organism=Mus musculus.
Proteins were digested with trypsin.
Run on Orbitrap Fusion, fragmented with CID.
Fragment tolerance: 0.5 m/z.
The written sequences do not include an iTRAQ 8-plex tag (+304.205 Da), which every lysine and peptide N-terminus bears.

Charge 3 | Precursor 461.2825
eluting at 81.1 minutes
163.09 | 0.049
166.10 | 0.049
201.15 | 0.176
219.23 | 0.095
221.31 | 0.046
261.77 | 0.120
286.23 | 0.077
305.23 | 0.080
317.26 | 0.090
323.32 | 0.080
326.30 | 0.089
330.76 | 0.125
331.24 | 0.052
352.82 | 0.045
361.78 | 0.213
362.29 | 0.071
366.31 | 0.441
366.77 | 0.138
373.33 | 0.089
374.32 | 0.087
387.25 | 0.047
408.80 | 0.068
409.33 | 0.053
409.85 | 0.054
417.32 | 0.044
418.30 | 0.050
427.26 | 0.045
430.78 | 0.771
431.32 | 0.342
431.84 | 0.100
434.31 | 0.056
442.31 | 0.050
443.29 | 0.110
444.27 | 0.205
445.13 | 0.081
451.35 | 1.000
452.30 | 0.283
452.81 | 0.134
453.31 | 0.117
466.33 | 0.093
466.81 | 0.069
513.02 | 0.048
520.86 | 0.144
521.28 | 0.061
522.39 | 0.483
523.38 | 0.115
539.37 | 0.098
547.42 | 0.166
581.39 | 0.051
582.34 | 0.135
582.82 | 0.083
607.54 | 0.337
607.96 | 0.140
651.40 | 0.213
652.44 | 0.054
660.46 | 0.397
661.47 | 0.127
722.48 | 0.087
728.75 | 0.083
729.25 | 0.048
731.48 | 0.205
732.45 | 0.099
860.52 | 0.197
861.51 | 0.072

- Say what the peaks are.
  y1 = 451.35, y2 = 522.39, y2++ = 261.77, y3 = 651.40, y3++ = 326.30, y4 = 722.48, y4++ = 361.78, y5++ = 418.30, b2 = 547.42, b3 = 660.46, b4 = 731.48, b4++ = 366.31, b5 = 860.52, b5++ = 430.78, y4-H2O++ = 352.82, y5-H2O++ = 409.33, y1 isotope = 452.30, y2 isotope = 523.38, y3 isotope = 652.44, b3 isotope = 661.47, b4 isotope = 732.45, b5 isotope = 861.51

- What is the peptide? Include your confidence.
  {"EILAEAK": 0.99}

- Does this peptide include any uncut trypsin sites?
  None present.

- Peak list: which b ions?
  b2, b3, b4 and b5.

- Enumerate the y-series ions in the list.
  y1, y2, y3, y4 and y5.

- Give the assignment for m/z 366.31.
  m/z 366.31 = b4++; the first 4 residues (EILA), charge 2+.